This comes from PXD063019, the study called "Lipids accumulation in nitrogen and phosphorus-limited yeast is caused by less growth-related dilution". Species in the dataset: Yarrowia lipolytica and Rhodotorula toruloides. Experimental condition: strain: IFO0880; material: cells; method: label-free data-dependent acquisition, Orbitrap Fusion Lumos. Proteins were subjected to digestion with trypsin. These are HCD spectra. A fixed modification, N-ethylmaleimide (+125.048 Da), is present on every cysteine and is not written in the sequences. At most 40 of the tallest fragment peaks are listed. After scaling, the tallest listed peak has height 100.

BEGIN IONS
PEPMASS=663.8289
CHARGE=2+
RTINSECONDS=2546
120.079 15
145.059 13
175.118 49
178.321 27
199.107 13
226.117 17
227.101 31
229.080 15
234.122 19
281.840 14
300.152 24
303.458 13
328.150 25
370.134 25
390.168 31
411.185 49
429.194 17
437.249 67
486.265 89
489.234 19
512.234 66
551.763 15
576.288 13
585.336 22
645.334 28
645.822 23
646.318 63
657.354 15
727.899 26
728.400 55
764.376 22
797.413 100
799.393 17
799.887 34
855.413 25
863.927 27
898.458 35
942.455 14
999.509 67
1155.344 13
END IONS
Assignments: 797.413 y7, 486.265 y4, 999.509 y9, 512.234 b5-H2O, 411.185 b4-H2O, 898.458 y8, 328.150 b3, 300.152 a3, 585.336 y5, 226.117 int(PQ), 429.194 b4, 229.080 b2, 199.107 int(TP)
Proposed peptides: {"(+42.01)-ADVTTPDVPQNK": "99%"}
Modified residues: acetylation on the N-terminus
Formula: C56H91N15O22
Error: -2.3 ppm
Matched intensity: 43%
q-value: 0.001
Observed mass: 1325.643 Da
Residues the ladder does not order: A1-D2, P6-D7, P9-K12